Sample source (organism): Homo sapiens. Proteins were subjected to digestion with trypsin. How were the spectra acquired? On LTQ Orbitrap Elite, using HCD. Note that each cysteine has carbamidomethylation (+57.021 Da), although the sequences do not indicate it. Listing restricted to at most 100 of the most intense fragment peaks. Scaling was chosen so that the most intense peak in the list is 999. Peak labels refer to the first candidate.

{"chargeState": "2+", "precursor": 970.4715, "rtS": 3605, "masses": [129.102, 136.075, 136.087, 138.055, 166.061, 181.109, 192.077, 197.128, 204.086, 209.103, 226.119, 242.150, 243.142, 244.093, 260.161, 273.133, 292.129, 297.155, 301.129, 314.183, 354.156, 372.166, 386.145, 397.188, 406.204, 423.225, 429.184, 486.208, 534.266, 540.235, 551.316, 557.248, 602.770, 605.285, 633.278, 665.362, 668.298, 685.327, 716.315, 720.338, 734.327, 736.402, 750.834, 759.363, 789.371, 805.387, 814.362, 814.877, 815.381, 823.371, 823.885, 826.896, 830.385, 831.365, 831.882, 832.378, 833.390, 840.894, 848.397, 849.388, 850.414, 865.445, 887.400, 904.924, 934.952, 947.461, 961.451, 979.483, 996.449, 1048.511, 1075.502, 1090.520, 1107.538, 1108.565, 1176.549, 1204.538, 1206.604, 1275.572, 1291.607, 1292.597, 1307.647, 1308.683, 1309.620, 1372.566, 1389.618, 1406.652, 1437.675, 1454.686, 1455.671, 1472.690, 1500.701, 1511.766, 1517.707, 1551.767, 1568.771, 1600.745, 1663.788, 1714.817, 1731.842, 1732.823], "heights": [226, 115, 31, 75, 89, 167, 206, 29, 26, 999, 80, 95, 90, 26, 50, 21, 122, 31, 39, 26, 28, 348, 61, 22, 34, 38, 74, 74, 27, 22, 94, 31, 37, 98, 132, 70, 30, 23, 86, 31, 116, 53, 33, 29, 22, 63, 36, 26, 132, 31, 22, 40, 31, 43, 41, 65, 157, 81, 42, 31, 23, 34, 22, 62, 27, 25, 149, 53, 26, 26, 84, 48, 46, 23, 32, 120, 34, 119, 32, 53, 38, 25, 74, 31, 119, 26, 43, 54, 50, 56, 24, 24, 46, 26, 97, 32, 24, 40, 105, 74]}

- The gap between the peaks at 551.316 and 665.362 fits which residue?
  The gap comes to 114.046. The residue that fits is asparagine (N), residue mass 114.043.

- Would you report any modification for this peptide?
  No, there is none to report.

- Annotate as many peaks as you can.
    136.08 Y immonium
  181.11 a2
  209.10 b2
  242.15 y2-H2O
  244.09 internal NE
  260.16 y2
  273.13 internal HY-CO
  292.13 internal YQ
  301.13 internal HY
  314.18 internal ANK
  354.16 b3-H2O
  372.17 b3
  406.20 y3-NH3
  423.23 y3
  429.18 b4
  486.21 b5
  534.27 internal NKYQ
  551.32 y4
  602.77 b11^2
  605.29 a6
  633.28 b6
  665.36 y5
  716.32 b7-H2O
  734.33 b7
  736.40 y6
  750.83 b14-NH3^2
  759.36 b14^2
  815.38 b8-H2O
  831.88 b15-H2O^2
  832.38 b15-NH3^2
  833.39 b8
  840.89 b15^2
  865.45 y7
  904.92 b16^2
  934.95 y16^2
  961.45 b9
  979.48 y8
  1075.50 b10
  1090.52 y9-NH3
  1107.54 y9
  1176.55 a11
  1204.54 b11
  1206.60 y10
  1275.57 b12
  1307.65 y11
  1372.57 b13-NH3
  1389.62 b13
  1437.68 y12-NH3
  1500.70 b14-NH3
  1511.77 y13
  1517.71 b14
  1551.77 y14-NH3
  1568.77 y14
  1714.82 y15-NH3
  1731.84 y15

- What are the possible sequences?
  AHYGGFTVQNEANKYQI
Reliability: 99%

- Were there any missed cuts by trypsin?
  The count is 1, after K14.

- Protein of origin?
  Fibrinogen beta chain (FGB, P02675), residues 354 to 370.